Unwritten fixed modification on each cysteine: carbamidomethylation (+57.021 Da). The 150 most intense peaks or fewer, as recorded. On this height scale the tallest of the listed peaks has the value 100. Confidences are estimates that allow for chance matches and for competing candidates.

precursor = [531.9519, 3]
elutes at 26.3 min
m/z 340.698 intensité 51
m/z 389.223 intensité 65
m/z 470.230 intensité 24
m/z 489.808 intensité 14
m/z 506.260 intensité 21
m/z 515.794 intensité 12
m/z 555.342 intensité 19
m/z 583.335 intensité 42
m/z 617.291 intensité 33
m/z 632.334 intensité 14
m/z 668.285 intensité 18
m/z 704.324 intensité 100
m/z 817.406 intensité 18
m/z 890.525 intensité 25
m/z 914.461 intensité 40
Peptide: ANQRLPPLSTEPDR [90%]
Calculated mass: 1592.8271 Da
Error: +4.3 ppm
Share of listed intensity explained: 86%
Cleavages seen: 5 of 13
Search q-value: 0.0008
Precursor neutral mass: 1592.834 Da
Residues the ladder does not order: A1-L5, T10-R14
Fragment annotation: 704.32 y6 | 389.22 b7(2+) | 340.70 b6(2+) | 583.34 b5 | 914.46 y8 | 617.29 y5 | 890.53 b8 | 506.26 y9(2+) | 555.34 a5 | 817.41 y7 | 632.33 y11-NH3(2+)

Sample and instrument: Species: Arabidopsis thaliana. Sample details: strain: Col-0; time: 2.5 weeks growth; medium: soil, 16 hour photoperiod. The digesting enzyme was trypsin. The instrument in this experiment was Q Exactive.